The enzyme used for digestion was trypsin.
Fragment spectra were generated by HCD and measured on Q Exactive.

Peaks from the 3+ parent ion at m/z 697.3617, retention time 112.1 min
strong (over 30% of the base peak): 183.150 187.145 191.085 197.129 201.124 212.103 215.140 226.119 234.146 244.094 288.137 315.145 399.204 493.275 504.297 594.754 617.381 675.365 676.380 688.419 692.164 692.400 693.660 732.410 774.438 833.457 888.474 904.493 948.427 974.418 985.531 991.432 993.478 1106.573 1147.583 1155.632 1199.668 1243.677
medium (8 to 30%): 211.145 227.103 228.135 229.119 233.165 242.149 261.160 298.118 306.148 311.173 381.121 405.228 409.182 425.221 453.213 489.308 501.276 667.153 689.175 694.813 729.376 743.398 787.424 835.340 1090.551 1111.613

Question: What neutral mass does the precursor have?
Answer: Mass (neutral) 2089.063 Da, computed as (m/z − 1.00728) × 3.

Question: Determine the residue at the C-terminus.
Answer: R, that is, arginine.

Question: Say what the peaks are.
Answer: 405.228 y(3)+ +VMR, 504.297 y(4)+ +V, 617.381 y(5)+ +I, 732.410 y(6)+ +D, 833.457 y(7)+ +T, 904.493 y(8)+ +A, 1090.551 y(10)+ +GE, 1147.583 y(11)+ +G, 888.474 y(17)++, 315.145 b(2)+ +WQ, 729.376 b(6)+, 298.118 b(2)-NH3+, 228.135 LGG internal, 244.094 GGE internal

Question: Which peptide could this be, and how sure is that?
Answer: WQVPAFTLGGEATDIVVMR - 0.99

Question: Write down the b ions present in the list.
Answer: b2 and b6.

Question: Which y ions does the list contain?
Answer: y3, y4, y5, y6, y7, y8, y10, y11 and y17.

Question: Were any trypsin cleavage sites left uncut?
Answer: None present.

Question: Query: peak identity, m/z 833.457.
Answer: Assignment for m/z 833.457: y(7)+, i.e. the last 7 residues (TDIVVMR), charge 1+.